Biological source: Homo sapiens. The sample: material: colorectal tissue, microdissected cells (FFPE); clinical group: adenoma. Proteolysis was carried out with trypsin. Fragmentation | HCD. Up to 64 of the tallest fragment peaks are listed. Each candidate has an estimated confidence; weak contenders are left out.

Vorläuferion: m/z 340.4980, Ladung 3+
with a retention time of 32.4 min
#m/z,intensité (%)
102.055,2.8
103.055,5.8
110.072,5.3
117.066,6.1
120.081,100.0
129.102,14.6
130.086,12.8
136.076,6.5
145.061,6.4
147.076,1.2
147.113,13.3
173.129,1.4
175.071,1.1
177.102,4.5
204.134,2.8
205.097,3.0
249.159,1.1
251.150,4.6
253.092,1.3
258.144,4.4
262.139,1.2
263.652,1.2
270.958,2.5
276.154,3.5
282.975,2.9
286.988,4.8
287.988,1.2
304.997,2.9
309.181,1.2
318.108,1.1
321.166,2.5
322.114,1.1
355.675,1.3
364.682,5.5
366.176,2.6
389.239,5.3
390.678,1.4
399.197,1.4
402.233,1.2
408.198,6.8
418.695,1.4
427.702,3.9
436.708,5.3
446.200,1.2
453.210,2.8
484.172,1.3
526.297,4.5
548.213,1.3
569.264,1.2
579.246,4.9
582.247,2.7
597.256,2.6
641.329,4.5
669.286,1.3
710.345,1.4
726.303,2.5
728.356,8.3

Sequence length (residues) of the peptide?
Length: 9 residues.

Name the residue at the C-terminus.
That is lysine (K).

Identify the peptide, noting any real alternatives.
FGSSDHLEK, firm, 99%

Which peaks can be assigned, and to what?
147.113  y1
276.154  y2
389.239  y3
526.297  y4
263.652  y4(2+)
641.329  y5
321.166  y5(2+)
728.356  y6
364.682  y6(2+)
408.198  y7(2+)
436.708  y8(2+)
205.097  b2
129.102  y1-18
130.086  y1-17
258.144  y2-18
710.345  y6-18
355.675  y6-18(2+)
399.197  y7-18(2+)
427.702  y8-18(2+)
177.102  a2
117.066  int GS-28
145.061  int GS
147.076  int SS-28
175.071  int SS
251.150  int HL
253.092  int DH
366.176  int DHL
453.210  int SDHL
102.055  imm E
110.072  imm H
120.081  imm F

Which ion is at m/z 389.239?
m/z: 389.239 | Ion: y3 | Description: the last 3 residues (LEK), charge 1+